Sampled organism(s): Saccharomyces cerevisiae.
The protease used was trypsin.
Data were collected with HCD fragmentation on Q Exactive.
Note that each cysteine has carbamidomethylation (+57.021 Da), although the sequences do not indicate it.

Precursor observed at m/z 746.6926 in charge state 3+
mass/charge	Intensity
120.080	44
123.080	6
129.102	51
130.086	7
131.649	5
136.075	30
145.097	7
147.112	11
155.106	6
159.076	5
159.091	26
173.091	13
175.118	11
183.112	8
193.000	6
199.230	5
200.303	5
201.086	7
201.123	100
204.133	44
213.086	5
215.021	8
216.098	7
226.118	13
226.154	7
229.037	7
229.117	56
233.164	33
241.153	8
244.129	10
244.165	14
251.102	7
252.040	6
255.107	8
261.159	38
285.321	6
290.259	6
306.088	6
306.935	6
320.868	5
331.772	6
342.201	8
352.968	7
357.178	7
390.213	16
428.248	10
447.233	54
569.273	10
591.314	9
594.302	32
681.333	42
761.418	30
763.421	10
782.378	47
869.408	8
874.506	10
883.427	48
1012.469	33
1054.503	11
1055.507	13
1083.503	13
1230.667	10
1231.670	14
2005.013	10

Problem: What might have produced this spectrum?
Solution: DLIDKPDDAATAETTSFGWGK [very high]

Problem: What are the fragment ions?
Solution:
- 147.112: y1
- 204.133: y2
- 390.213: y3
- 447.233: y4
- 594.302: y5
- 681.333: y6
- 782.378: y7
- 883.427: y8
- 1012.469: y9
- 1083.503: y10
- 229.117: b2
- 342.201: b3
- 1054.503: b10
- 129.102: y1-18
- 130.086: y1-17
- 569.273: b11-18(2+)
- 201.123: a2
- 145.097: int. AT-28
- 173.091: int. AT
- 201.086: int. AE
- 213.086: int. PD
- 226.154: int. KP
- 244.129: int. DK
- 120.080: imm(F)
- 159.091: imm(W)
- 1055.507: b10+i

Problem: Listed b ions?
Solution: b2, b3 and b10.

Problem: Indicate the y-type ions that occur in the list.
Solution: y1, y2, y3, y4, y5, y6, y7, y8, y9 and y10.